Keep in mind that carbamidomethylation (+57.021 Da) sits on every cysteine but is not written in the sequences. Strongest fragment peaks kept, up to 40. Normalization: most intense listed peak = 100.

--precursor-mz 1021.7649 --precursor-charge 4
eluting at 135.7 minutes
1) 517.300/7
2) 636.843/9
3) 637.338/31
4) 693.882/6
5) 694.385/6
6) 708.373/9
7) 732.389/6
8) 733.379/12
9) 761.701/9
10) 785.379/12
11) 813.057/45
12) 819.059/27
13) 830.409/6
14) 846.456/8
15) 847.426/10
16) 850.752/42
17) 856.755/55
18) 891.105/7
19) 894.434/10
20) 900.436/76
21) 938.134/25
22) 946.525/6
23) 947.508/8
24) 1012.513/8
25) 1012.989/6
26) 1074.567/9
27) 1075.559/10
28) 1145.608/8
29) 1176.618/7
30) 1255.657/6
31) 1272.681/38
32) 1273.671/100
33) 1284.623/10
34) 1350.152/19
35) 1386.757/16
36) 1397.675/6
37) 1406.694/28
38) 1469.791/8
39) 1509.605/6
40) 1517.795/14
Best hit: EGRVISHAISEHVEDAGVHSGDATLMLPTQTISQGAIEK, 0.90
Mods: none
Elemental formula: C173H283N51O61S
Explained intensity: 55%
Bond coverage: 16 of 38
Assignments: y5 at 517.300, y12^2+ at 636.843, b13^2+ at 708.373, y7 at 732.389, y21^3+ at 733.379, b22^3+ at 761.701, b23^3+ at 785.379, b24^3+ at 819.059, b15^2+ at 830.409, y25^3+ at 847.426, b25^3+ at 856.755, b17^2+ at 894.434, b26^3+ at 900.436, b27^3+ at 938.134, y9 at 946.525, b19^2+ at 1012.513, y10 at 1074.567, y12-17 at 1255.657, y12 at 1272.681, b25^2+ at 1284.623, b26^2+ at 1350.152, b27-18^2+ at 1397.675, b27^2+ at 1406.694

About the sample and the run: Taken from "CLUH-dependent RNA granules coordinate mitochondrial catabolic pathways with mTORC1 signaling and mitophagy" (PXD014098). Sample origin: Mus musculus. The study asks how the mRNA-binding protein CLUH organises mitochondrial metabolism in liver cells in response to nutrients. Label-free proteomics compared primary hepatocytes from liver-specific Cluh knockout mice and wild-type littermates, under basal glucose-rich medium and after 2 h of HBSS starvation. The sample: material: primary hepatocytes; genotype: liver-specific Cluh knockout. Enzyme: trypsin. Instrument = Q Exactive; fragmentation = HCD.